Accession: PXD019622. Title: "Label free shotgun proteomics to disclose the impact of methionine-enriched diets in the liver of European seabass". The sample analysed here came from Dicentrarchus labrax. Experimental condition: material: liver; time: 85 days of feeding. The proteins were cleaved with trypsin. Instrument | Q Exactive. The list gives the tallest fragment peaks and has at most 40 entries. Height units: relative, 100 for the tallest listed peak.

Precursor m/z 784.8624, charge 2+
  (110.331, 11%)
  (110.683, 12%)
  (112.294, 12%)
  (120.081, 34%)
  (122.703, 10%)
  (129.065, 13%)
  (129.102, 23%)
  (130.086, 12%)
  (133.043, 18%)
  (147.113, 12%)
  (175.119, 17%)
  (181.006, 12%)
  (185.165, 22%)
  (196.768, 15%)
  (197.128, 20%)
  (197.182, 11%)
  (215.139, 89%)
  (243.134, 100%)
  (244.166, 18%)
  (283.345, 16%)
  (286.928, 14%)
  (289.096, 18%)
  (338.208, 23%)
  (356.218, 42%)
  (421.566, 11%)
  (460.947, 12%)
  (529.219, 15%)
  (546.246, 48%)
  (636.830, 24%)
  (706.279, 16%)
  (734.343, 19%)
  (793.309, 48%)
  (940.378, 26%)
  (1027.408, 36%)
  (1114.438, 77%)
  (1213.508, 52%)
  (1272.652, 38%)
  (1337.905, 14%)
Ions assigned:
175.12: y(1) +R
546.25: y(4) +PNC[+57.0215]
706.28: y(5) +C[+57.0215]
793.31: y(6) +S
940.38: y(7) +F
1027.41: y(8) +S
1114.44: y(9) +S
1213.51: y(10) +V
243.13: b(2) +EI
356.22: b(3) +I
529.22: y(4)-NH3
338.21: b(3)-H2O
215.14: a(2)
120.08: F immonium
133.04: C(cam) immonium
Top candidate: EIIVSSFSC[+57.0215]PNC[+57.0215]R
Probability correct: 0.99
PTMs: carbamidomethylation on C9 and carbamidomethylation on C12
Error: -1.3 ppm
Intensity explained: 64%
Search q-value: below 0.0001
Measured neutral mass: 1567.710 Da
Stretches of unproven order: E1-I2, P10-C12